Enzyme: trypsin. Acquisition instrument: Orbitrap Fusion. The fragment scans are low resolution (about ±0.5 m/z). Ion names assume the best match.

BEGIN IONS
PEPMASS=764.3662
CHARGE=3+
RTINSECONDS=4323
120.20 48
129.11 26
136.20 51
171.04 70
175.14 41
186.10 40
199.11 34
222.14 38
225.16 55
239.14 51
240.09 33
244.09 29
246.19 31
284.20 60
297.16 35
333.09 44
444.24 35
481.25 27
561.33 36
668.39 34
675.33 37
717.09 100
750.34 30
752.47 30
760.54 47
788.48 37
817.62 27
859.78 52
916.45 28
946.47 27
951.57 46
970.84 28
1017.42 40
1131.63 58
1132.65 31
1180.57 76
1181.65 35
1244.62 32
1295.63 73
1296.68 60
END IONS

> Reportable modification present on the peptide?
No, there is none to report.

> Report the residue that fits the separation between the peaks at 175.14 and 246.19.
Delta = 71.05; match: alanine (A) (residue mass 71.04).

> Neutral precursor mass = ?
It comes to 2290.077 Da, via (m/z − 1.00728) × 3.

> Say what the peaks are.
175.14: y1
246.19: y2
561.33: y4
675.33: y5
788.48: y6
951.57: y7
1180.57: y10
1295.63: y11
717.09: y12++
760.54: y13++
859.78: y15++
333.09: b3
752.47: b14++
444.24: b4-NH3
120.20: F immonium
136.20: Y immonium
1181.65: y10 isotope
1296.68: y11 isotope

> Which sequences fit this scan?
FGQQIVVSHDGGDYLNWEAR
Certainty: 99%
Close rivals: none found

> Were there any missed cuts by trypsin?
Zero missed sites.

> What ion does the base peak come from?
The signal at m/z 717.09 corresponds to y12++, namely the last 12 residues (HDGGDYLNWEAR), charge 2+.